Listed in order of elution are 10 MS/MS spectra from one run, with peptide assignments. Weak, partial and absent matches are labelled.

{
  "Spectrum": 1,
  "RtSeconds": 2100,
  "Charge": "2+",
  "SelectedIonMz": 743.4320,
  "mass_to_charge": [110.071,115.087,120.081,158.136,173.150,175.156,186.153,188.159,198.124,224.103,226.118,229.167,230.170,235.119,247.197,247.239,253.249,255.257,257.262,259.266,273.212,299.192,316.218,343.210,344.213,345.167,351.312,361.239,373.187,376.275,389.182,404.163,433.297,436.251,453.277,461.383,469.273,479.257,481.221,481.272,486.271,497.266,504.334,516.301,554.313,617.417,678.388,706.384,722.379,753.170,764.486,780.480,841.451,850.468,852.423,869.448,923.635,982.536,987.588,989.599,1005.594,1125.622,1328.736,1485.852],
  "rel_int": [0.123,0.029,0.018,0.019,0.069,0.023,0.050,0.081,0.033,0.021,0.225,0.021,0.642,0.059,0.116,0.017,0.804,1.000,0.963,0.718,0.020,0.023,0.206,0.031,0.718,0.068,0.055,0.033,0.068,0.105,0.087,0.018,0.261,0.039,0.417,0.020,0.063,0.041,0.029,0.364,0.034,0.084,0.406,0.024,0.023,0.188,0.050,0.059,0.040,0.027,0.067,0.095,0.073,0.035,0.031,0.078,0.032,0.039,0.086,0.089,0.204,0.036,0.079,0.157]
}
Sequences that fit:
#1 (+229.16)-NHP(+15.99)QFLAGK(+229.16), probability 70%
#2 other, probability 30%
Peak assignments: {"immonium H": 110.071, "immonium F": 120.081, "cleaved tag": 230.170, "a1": 316.218, "b1": 344.213, "y1": 376.275, "int. P(+15.99)QF": 389.182, "y2": 433.297, "a2": 453.277, "b2": 481.272, "y3": 504.334, "y4": 617.417, "b4": 722.379, "y5": 764.486, "a5": 841.451, "b5-NH3": 852.423, "b5": 869.448, "b6": 982.536, "y7": 1005.594, "y8-NH3": 1125.622, "precursor": 1485.852}

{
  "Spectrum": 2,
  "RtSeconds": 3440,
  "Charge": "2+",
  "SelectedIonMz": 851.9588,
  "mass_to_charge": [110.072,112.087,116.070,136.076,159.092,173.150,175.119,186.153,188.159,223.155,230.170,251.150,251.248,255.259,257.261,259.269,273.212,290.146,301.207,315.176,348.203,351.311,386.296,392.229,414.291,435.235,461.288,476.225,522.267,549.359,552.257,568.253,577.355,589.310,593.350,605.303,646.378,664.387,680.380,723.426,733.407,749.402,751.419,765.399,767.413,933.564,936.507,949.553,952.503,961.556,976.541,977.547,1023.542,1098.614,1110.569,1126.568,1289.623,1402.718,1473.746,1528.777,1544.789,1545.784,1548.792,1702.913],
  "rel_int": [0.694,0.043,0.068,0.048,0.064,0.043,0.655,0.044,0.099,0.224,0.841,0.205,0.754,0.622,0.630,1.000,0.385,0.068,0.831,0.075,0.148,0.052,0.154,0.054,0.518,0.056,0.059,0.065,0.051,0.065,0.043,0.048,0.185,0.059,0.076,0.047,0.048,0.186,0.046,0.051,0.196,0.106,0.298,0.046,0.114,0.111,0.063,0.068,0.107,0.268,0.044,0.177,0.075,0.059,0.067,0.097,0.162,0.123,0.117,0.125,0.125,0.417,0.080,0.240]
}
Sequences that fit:
#1 (+229.16)-ALYSSPIH(+15.99)IWDR, probability 25%
#2 (+229.16)-ALYSSPIHIW(+15.99)DR, probability 20%
#3 (+229.16)-ALYSSP(+15.99)IHIWDR, probability 15%
#4 other, probability 40%
Same sequence; the site is what is uncertain.
Peak assignments for the first candidate: {"immonium H": 110.072, "immonium R-NH3": 112.087, "immonium Y": 136.076, "immonium W": 159.092, "y1": 175.119, "cleaved tag": 230.170, "a1": 273.212, "y2": 290.146, "b1": 301.207, "a2": 386.296, "b2": 414.291, "y3": 476.225, "a3": 549.359, "int. H(+15.99)IWD": 568.253, "b3": 577.355, "y4": 589.310, "b4-H2O": 646.378, "b4": 664.387, "a5": 723.426, "b5-H2O": 733.407, "b5": 751.419, "a7": 933.564, "y7": 952.503, "b7": 961.556, "y9": 1126.568, "y10": 1289.623, "y11": 1402.718, "precursor": 1702.913}

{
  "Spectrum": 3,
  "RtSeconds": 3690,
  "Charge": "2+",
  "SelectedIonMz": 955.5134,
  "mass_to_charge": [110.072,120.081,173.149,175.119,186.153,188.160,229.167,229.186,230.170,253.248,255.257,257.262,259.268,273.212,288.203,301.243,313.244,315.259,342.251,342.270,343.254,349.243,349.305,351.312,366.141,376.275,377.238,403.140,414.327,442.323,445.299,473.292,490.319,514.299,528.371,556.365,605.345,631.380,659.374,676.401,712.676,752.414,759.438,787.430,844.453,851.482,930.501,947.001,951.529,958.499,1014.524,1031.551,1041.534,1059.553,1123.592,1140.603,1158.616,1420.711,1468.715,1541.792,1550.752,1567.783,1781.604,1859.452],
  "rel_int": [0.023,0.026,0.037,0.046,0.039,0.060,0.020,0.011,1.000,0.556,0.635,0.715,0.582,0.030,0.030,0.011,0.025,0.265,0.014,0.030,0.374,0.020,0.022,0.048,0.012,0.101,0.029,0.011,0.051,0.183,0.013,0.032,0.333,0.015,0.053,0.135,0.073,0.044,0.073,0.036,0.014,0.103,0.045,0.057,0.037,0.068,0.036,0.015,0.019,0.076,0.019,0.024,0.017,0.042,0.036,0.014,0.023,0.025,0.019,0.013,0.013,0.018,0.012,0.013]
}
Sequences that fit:
#1 [+229.1629]-IVNCQGNTVFDNK[+229.1629], probability 90%
Peak assignments: {"immonium F": 120.081, "cleaved tag": 230.170, "a1": 315.259, "b1": 343.254, "y1": 376.275, "int. NCQG": 403.140, "a2": 414.327, "b2": 442.323, "y2-NH3": 473.292, "y2": 490.319, "a3": 528.371, "b3": 556.365, "y3": 605.345, "a4": 631.380, "b4": 659.374, "y4": 752.414, "a5": 759.438, "b5": 787.430, "b6": 844.453, "y5": 851.482, "a7": 930.501, "precursor-NH3++": 947.001, "b7": 958.499, "a8": 1031.551, "b8-H2O": 1041.534, "b8": 1059.553, "y8": 1123.592, "b9-H2O": 1140.603, "b9": 1158.616, "b11": 1420.711, "y11": 1468.715, "y12-NH3": 1550.752, "y12": 1567.783}

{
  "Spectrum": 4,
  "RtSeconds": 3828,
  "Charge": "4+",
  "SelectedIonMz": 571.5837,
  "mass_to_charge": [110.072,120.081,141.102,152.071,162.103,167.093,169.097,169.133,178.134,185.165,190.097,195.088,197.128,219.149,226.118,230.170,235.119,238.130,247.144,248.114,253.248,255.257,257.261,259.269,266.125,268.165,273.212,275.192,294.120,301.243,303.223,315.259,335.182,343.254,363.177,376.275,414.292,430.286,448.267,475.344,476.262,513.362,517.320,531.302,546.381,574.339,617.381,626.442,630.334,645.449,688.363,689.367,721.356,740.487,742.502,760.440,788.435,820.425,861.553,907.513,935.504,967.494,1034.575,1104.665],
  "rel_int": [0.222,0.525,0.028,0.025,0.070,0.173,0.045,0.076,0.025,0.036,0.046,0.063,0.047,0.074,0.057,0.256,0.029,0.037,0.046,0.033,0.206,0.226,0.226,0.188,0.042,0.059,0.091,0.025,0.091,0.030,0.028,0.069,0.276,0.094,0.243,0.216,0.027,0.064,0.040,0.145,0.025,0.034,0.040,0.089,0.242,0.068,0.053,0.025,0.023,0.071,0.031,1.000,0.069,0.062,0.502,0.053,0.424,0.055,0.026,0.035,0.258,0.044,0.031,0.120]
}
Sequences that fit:
#1 (+229.16)-LSSGDVFVIPAGH(+15.99)PVSVK(+229.16), probability 35%
#2 (+229.16)-LSSGDVFVIP(+15.99)AGHPVSVK(+229.16), probability 30%
#3 (+229.16)-LSSGDVFVIPAGHP(+15.99)VSVK(+229.16), probability 5%
#4 other, probability 30%
Same sequence; the site is what is uncertain.
Peak assignments for the first candidate: {"immonium H": 110.072, "immonium F": 120.081, "int. PA-CO": 141.102, "int. PA": 169.097, "int. PV-CO": 169.133, "int. PV": 197.128, "int. VF-CO": 219.149, "int. PAG": 226.118, "cleaved tag": 230.170, "int. VF": 247.144, "a1": 315.259, "b1": 343.254, "y1": 376.275, "b2": 430.286, "y2": 475.344, "b3": 517.320, "b4": 574.339, "b5": 689.367, "y5-H2O": 740.487, "a6": 760.440, "b6": 788.435, "a7": 907.513, "b7": 935.504, "b8": 1034.575}

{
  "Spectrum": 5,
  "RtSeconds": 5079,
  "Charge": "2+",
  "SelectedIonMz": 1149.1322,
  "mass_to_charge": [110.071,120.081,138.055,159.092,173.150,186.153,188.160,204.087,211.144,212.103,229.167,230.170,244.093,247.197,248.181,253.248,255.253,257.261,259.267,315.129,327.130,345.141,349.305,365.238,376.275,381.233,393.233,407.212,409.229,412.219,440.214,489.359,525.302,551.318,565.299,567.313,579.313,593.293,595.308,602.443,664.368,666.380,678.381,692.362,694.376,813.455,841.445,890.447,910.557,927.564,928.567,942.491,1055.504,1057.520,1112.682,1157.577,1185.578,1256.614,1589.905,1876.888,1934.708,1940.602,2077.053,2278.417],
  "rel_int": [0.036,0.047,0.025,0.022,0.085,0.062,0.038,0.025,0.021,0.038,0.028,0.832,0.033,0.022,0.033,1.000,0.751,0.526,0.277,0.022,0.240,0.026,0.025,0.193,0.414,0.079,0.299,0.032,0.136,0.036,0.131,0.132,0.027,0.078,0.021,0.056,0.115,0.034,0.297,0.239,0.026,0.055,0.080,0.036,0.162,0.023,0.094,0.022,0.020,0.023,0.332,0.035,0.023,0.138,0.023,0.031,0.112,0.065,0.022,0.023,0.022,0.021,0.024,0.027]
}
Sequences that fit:
#1 (+229.16)-YW(+15.99)VFTDQALPNDLIK(+229.16), probability 70%
#2 other, probability 30%
Peak assignments: {"immonium F": 120.081, "immonium W": 159.092, "cleaved tag": 230.170, "int. DQA": 315.129, "int. PND": 327.130, "int. TDQ": 345.141, "a1": 365.238, "y1": 376.275, "b1": 393.233, "int. LPND": 440.214, "y2": 489.359, "a2": 567.313, "b2": 595.308, "y3": 602.443, "a3": 666.380, "b3": 694.376, "b4": 841.445, "y6-H2O": 910.557, "y6": 928.567, "b5": 942.491, "b6": 1057.520, "y8": 1112.682, "a7": 1157.577, "b7": 1185.578, "b8": 1256.614}

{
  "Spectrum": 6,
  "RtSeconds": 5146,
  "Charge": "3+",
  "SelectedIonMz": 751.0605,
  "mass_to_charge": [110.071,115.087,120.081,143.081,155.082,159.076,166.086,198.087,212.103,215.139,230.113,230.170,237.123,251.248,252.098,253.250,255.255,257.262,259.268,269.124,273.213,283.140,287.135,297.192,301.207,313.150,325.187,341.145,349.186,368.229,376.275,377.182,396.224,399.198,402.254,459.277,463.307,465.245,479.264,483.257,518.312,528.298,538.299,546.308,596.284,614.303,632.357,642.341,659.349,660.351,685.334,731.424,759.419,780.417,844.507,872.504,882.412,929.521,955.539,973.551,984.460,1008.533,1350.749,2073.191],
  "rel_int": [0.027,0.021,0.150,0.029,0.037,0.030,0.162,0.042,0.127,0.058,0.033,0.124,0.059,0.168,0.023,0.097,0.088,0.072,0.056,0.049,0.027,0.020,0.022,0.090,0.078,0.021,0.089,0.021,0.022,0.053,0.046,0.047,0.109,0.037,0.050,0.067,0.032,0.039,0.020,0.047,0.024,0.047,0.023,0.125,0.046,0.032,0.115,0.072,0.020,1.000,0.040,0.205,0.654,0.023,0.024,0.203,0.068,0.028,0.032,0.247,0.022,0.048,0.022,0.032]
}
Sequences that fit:
#1 (+229.16)-ATGSNVITPGGLASMAQSAAAF, probability 90%
Mass error: +3.5 ppm
Peak assignments: {"int. AA-CO": 115.087, "immonium F": 120.081, "int. AA": 143.081, "int. PG": 155.082, "int. TG": 159.076, "y1": 166.086, "int. PGG": 212.103, "int. IT": 215.139, "int. SAA": 230.113, "cleaved tag": 230.170, "y2": 237.123, "int. AQS-H2O": 269.124, "a1": 273.213, "int. AQS": 287.135, "b1": 301.207, "int. TPGG": 313.150, "int. PGGL": 325.187, "int. PGGLA": 396.224, "b2": 402.254, "b3": 459.277, "int. PGGLAS": 483.257, "a4": 518.312, "b4-H2O": 528.298, "b4": 546.308, "a5": 632.357, "b5-H2O": 642.341, "b5": 660.351, "a6": 731.424, "b6": 759.419, "a7": 844.507, "b7": 872.504, "b8-H2O": 955.539, "b8": 973.551, "b13-H2O": 1350.749}

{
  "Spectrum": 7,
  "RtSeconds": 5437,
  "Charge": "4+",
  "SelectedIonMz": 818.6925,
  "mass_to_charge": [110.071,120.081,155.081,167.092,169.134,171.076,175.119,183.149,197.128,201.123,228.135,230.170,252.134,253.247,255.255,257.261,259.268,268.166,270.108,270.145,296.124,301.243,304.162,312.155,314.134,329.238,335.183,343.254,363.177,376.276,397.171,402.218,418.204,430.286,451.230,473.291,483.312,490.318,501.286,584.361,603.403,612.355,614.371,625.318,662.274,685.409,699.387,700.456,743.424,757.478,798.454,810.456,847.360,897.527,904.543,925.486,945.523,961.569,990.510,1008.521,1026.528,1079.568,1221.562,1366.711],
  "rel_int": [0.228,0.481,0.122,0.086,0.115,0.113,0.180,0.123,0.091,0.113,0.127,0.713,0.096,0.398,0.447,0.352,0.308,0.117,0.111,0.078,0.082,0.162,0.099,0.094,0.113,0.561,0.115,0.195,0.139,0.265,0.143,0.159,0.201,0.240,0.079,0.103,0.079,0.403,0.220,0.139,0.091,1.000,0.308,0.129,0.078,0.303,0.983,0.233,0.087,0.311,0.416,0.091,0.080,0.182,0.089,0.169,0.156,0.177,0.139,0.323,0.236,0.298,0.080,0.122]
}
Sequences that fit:
#1 (+229.16)-VPGEPTDT(-18.01)ATSVVETVTSTVQGFGPINK(+229.16), probability 30%
#2 (+229.16)-VPGEPTDTAT(-18.01)SVVETVTSTVQGFGPINK(+229.16), probability 15%
#3 (+229.16)-VPGEPTDTATSVVET(-18.01)VTSTVQGFGPINK(+229.16), probability 10%
#4 (+229.16)-VPGEPTDTATSVVETVT(-18.01)STVQGFGPINK(+229.16), probability 10%
#5 other, probability 35%
Same sequence; the site is what is uncertain.
Peak assignments for the first candidate: {"immonium F": 120.081, "cleaved tag": 230.170, "int. GPI": 268.166, "int. DT(-18.01)A": 270.108, "int. PTD-H2O": 296.124, "a1": 301.243, "int. PTD": 314.134, "b1": 329.238, "y1": 376.276, "int. PTDT(-18.01)": 397.171, "y2-NH3": 473.291, "b3": 483.312, "y2": 490.318, "a4": 584.361, "y3": 603.403, "b4": 612.355, "y4": 700.456, "y5": 757.478, "b6": 810.456, "y6": 904.543, "b7": 925.486, "y7": 961.569, "b8-H2O": 990.510, "b8": 1008.521, "b12": 1366.711}

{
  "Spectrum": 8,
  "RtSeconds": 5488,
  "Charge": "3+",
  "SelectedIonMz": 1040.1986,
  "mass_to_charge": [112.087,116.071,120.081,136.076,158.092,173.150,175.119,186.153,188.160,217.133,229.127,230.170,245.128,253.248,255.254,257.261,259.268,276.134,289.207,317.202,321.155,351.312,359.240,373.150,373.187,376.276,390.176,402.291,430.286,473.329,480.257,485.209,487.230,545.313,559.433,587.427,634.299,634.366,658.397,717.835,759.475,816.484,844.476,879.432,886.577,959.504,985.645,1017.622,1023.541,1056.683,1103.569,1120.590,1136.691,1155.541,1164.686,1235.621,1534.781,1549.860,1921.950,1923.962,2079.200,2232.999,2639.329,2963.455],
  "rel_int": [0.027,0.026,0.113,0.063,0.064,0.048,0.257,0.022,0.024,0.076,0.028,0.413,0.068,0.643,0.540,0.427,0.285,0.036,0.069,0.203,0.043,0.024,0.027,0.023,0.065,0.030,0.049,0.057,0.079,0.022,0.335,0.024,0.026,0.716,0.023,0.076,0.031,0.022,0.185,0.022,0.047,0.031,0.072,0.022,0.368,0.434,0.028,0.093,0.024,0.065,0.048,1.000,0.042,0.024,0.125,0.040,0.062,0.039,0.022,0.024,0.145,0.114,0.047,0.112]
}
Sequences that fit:
#1 (+229.16)-K(+229.16)IADMFPFFEGTVFENGIDAAYR + a sodium ion in place of a proton (+21.982 Da) (site open), probability 40%
#2 other, probability 60%
Peak assignments: {"immonium R-NH3": 112.087, "immonium F": 120.081, "immonium Y": 136.076, "y1-NH3": 158.092, "y1": 175.119, "cleaved tag": 230.170, "y2-NH3": 321.155, "y4": 480.257, "a1": 559.433, "b1": 587.427, "y8": 879.432, "b4": 886.577, "b5": 1017.622, "b15++": 1120.590, "a6": 1136.691, "y10": 1155.541, "b6": 1164.686, "y19": 2232.999, "b19": 2639.329}

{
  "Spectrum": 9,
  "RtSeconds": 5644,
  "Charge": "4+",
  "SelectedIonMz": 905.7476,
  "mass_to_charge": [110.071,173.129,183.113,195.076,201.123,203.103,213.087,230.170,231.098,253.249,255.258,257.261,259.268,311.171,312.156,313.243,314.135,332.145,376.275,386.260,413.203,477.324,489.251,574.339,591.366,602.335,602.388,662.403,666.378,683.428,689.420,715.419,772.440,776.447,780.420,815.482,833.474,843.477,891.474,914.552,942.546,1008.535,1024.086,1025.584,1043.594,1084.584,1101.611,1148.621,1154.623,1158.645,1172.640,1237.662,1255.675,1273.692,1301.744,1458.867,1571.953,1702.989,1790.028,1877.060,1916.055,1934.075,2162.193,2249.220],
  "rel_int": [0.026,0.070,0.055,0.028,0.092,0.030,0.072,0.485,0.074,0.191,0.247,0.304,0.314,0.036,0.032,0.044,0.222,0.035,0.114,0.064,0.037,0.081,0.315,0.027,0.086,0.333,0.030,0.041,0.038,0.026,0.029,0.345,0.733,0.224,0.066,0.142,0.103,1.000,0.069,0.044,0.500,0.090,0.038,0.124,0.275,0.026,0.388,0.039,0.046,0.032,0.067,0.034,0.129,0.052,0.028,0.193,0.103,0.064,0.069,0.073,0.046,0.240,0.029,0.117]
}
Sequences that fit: unidentified

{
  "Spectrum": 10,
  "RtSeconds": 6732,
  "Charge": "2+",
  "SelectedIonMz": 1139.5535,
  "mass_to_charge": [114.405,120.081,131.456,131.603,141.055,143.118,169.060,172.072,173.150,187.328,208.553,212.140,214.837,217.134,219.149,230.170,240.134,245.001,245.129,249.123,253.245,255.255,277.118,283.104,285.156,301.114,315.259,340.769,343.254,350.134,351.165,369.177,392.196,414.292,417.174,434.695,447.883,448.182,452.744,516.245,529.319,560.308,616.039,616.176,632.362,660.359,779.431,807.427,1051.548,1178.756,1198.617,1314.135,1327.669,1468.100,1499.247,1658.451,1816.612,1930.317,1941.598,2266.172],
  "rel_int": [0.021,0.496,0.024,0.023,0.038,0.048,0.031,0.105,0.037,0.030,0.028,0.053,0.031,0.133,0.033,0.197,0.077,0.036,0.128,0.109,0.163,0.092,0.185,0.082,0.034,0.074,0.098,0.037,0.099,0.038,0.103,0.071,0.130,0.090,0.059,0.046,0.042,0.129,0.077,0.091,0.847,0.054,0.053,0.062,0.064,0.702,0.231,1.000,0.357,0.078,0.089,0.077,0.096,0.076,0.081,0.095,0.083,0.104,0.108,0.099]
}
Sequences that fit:
#1 (+229.16)-IADMFPFFEGTVFENGID, probability 90%
Mass error: +2.5 ppm
Peak assignments: {"immonium F": 120.081, "int. NG": 172.072, "int. FP-CO": 217.134, "cleaved tag": 230.170, "int. FP": 245.129, "int. FE-CO": 249.123, "int. FE": 277.118, "int. ENG-H2O": 283.104, "int. NGI": 285.156, "int. ENG": 301.114, "a1": 315.259, "b1": 343.254, "int. FPF": 392.196, "b2": 414.292, "int. FENG": 448.182, "b3": 529.319, "a4": 632.362, "b4": 660.359, "a5": 779.431, "b5": 807.427, "b7": 1051.548, "b8": 1198.617, "b9": 1327.669}

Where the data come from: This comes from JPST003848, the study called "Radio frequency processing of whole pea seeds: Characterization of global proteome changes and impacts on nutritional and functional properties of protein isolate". Biological source: Lathyrus oleraceus subsp. oleraceus. Sample details: material: seed protein isolate. The digest was prepared with trypsin. The data come from Q Exactive.